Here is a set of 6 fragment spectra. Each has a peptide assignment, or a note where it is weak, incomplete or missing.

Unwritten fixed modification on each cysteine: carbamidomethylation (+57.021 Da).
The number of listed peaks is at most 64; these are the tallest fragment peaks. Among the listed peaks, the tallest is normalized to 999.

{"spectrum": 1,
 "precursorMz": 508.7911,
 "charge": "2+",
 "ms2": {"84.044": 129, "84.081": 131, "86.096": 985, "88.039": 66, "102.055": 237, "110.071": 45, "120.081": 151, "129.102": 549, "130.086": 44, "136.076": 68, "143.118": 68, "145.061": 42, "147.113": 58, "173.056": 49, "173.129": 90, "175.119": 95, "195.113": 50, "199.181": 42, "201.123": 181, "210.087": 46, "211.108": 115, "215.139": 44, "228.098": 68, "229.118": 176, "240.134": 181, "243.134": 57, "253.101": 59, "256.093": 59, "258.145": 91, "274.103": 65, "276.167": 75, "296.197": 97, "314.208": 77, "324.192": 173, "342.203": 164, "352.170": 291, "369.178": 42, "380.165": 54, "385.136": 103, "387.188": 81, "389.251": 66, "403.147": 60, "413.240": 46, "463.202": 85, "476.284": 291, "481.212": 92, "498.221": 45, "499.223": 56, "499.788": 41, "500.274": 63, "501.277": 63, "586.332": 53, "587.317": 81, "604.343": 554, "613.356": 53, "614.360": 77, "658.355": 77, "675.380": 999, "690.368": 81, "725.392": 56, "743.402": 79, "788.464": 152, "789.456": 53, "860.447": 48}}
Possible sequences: unidentified
Neutral mass: 1015.568 Da

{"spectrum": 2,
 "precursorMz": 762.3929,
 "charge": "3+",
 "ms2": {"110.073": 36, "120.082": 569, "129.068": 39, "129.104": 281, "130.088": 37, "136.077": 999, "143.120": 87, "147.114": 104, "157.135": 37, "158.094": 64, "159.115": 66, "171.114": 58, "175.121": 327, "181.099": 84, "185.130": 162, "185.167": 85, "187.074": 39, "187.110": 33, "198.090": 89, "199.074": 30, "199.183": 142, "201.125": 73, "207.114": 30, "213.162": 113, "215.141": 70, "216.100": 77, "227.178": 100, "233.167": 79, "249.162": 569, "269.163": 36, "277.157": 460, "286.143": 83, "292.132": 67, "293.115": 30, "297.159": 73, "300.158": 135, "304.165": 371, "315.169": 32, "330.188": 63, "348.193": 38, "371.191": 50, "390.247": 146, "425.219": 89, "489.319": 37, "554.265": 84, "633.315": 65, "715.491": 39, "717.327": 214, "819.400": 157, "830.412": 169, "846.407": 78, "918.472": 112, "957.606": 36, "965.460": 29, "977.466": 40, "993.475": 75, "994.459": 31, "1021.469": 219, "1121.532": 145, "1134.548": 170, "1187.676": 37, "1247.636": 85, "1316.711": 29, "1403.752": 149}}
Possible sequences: not identified
Neutral mass: 2284.157 Da

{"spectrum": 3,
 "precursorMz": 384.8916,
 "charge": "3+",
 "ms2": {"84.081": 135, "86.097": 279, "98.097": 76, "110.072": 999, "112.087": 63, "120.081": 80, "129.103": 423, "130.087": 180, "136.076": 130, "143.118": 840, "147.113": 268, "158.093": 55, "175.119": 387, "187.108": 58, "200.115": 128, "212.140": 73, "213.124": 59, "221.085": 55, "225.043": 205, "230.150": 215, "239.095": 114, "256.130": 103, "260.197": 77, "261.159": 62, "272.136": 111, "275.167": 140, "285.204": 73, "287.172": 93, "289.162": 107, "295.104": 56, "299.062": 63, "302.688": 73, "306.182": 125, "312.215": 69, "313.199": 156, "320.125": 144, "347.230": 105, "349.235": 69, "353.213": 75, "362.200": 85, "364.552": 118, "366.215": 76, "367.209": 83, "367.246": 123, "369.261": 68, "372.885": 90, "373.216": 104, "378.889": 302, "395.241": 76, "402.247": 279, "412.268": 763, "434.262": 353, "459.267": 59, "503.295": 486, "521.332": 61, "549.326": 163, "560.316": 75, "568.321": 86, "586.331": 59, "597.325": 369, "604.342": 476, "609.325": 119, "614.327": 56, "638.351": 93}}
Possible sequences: {"[Acetyl]-RIVHTTLNR picked at isotope +1": "90%"}
Neutral mass: 1151.653 Da (M+1 peak) | Order not shown by the fragments: R1-H4
Ions assigned: 175.119 is y1; 289.162 is y2; 402.247 is y3; 503.295 is y4; 604.342 is y5; 158.093 is y1-NH3; 272.136 is y2-NH3; 586.331 is y5-H2O; 362.200 is y6-H2O²⁺; 378.889 is parent-NH3³⁺; 86.097 is immonium L/I; 110.072 is immonium H; 112.087 is immonium R-NH3

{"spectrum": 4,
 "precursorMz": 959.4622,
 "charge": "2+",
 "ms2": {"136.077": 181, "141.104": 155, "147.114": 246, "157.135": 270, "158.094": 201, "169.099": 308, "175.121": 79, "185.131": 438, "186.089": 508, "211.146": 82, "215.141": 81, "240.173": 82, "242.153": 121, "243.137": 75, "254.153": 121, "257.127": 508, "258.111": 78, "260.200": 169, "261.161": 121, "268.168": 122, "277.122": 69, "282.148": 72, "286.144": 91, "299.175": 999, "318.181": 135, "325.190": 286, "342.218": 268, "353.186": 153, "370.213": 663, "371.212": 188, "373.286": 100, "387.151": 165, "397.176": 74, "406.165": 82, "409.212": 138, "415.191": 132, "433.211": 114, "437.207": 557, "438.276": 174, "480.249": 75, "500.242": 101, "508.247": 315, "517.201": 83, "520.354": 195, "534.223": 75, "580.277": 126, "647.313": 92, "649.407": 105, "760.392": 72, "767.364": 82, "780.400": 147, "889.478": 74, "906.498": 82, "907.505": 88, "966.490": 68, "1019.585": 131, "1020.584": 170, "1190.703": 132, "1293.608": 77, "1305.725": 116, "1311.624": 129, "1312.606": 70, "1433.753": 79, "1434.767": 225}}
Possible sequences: {"[Gln->pyro-Glu]-QDLPAVTEDSVSLFN[Deamidated]GNK": "98%"}
Error: +4.9 ppm | Neutral mass: 1916.910 Da | Order not shown by the fragments: Q1-P4, T7-D9, S10-V11, S12-L13
Ions assigned: 147.114 is y1; 261.161 is y2; 318.181 is y3; 433.211 is y4; 580.277 is y5; 780.400 is y7; 966.490 is y9; 1311.624 is y12; 437.207 is b4; 508.247 is b5; 1293.608 is y12-H2O; 647.313 is y12-H2O²⁺; 409.212 is a4; 480.249 is a5; 1312.606 is y12+i

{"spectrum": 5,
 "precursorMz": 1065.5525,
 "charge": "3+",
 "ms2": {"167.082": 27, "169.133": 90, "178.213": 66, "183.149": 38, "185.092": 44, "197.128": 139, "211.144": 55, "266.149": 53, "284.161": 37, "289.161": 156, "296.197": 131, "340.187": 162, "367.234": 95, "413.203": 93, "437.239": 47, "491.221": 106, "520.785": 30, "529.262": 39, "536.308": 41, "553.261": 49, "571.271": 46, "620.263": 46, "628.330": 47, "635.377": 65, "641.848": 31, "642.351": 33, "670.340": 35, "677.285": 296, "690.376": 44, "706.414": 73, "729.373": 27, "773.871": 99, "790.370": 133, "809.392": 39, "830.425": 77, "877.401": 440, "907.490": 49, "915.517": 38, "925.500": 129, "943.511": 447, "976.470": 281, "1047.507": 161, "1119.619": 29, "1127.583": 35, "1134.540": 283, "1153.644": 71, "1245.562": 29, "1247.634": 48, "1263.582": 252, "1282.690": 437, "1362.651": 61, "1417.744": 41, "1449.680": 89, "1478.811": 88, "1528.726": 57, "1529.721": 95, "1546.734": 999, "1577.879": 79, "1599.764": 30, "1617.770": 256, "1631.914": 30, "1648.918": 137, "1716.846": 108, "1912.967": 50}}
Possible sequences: {"DKGLDVTTLPLEPVVAPSVESAVSLGESN[Deamidated]NR": "95%", "DKGLDVTTLPLEPVVAPSVESAVSLGESNN[Deamidated]R": "5%"}
Error: +0.1 ppm | Neutral mass: 3193.636 Da | Order not shown by the fragments: D1-D5, S28-N29, N30-R31
Ions assigned (best match): 289.161 is y2; 491.221 is y4; 620.263 is y5; 677.285 is y6; 790.370 is y7; 877.401 is y8; 976.470 is y9; 1047.507 is y10; 1134.540 is y11; 1263.582 is y12; 1362.651 is y13; 1449.680 is y14; 1546.734 is y15; 773.871 is y15²⁺; 1617.770 is y16; 809.392 is y16²⁺; 1716.846 is y17; 1912.967 is y19; 529.262 is b5; 628.330 is b6; 729.373 is b7; 830.425 is b8; 943.511 is b9; 520.785 is b10²⁺; 1153.644 is b11; 1282.690 is b12; 641.848 is b12²⁺; 690.376 is b13²⁺; 1478.811 is b14; 1577.879 is b15; 1648.918 is b16; 1245.562 is y12-H2O; 1528.726 is y15-H2O; 1529.721 is y15-NH3; 1599.764 is y16-H2O; 925.500 is b9-H2O; 915.517 is a9; 167.082 is int(PS-H2O); 169.133 is int(PV-CO); 183.149 is int(LP-CO); 185.092 is int(PS); 197.128 is int(PV); 211.144 is int(LP); 266.149 is int(PSV-H2O); 284.161 is int(PSV); 296.197 is int(PVV); 340.187 is int(PLE); 367.234 is int(PVVA); 413.203 is int(PSVE); 437.239 is int(PLEP); 536.308 is int(PLEPV); 571.271 is int(PSVESA); 635.377 is int(PLEPVV); 642.351 is b12²⁺+i

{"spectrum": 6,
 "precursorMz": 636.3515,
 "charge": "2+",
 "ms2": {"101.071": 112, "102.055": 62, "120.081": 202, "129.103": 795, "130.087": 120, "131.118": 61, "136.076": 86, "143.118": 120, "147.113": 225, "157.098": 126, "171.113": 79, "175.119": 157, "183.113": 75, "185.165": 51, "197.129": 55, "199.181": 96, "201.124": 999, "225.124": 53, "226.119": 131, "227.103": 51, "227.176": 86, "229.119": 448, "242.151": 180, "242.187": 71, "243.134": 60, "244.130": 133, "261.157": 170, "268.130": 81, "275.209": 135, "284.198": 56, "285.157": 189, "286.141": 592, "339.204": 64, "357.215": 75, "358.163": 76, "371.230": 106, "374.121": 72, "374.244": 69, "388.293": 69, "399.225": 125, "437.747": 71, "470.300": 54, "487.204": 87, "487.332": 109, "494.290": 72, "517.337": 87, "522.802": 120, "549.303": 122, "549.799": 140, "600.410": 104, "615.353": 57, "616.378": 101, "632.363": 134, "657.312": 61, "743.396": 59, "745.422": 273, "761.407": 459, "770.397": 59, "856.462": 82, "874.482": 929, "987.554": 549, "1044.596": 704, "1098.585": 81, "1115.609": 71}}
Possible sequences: {"[Acetyl]-LQLEEELAKR picked at isotope +1": "85%", "[Acetyl]-LQ[Deamidated]LEEELAKR": "5%"}
Neutral mass: 1270.688 Da (M+1 peak) | Order not shown by the fragments: A8-K9
Ions assigned (best match): 175.119 is y1; 374.244 is y3; 487.332 is y4; 616.378 is y5; 745.422 is y6; 874.482 is y7; 437.747 is y7²⁺; 987.554 is y8; 494.290 is y8²⁺; 1115.609 is y9; 357.215 is y3-NH3; 470.300 is y4-NH3; 856.462 is y7-H2O; 1098.585 is y9-NH3; 549.303 is y9-H2O²⁺; 549.799 is y9-NH3²⁺; 101.071 is immonium Q; 102.055 is immonium E

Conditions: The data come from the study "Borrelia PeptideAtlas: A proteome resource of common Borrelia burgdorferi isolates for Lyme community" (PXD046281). Origin (species): Borreliella burgdorferi. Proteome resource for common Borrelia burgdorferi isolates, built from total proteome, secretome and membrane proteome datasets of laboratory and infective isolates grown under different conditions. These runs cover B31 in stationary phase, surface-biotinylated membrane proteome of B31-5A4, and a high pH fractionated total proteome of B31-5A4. Cultured spirochetes; membrane proteins enriched by surface biotinylation, total proteome fractionated by high pH reversed-phase chromatography; tryptic digests analysed by LC-MS/MS (Q Exactive and other instruments).